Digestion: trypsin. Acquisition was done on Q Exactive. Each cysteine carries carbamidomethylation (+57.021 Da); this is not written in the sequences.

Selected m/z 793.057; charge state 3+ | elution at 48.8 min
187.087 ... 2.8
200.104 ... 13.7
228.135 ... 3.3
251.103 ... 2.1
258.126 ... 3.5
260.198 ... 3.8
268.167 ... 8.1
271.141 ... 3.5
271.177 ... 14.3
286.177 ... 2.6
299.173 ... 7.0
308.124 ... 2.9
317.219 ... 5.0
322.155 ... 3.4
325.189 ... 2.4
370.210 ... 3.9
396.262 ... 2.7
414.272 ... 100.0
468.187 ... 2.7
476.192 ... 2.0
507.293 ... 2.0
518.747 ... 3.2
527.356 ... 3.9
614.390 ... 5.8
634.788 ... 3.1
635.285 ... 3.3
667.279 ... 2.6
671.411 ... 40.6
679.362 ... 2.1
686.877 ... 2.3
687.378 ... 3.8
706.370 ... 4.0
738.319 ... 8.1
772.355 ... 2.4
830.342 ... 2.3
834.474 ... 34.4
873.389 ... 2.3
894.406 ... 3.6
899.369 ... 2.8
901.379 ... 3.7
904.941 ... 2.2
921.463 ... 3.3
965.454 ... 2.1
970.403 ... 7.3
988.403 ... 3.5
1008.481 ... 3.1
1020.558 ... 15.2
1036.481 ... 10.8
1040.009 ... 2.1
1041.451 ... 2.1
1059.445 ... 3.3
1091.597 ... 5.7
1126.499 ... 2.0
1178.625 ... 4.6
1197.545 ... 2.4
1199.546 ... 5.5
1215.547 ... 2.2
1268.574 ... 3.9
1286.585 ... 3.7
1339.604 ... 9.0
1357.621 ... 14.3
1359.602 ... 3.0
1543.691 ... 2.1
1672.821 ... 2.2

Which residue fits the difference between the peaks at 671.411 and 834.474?
For a gap of 163.063, the match is tyrosine (Y), with residue mass 163.063.

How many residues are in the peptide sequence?
A total of 23 residues.

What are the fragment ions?
200.104,b3
228.135,int(AGV)
251.103,int(YS)
258.126,int(AW)
260.198,y2
268.167,int(IPG)
271.141,int(AAQ)
271.177,a4
299.173,b4
308.124,int(YGS)
317.219,y3
370.210,b5
396.262,y4-H2O
414.272,y4
468.187,int(HSQD)
518.747,b11++
527.356,y5
614.390,y6
634.788,b13-H2O++
635.285,b13-NH3++
671.411,y7
706.370,b8
772.355,b15++
834.474,y8
873.389,b17-H2O++
904.941,y16++
921.463,b10
1020.558,y9
1036.481,b11
1040.009,y19++
1091.597,y10
1178.625,y11
1199.546,b12
1268.574,b13-H2O
1286.585,b13
1339.604,b14-H2O
1357.621,b14
1543.691,b15

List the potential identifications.
#1 AAGVAAQHSQDYSAWYGSIPGLK 99%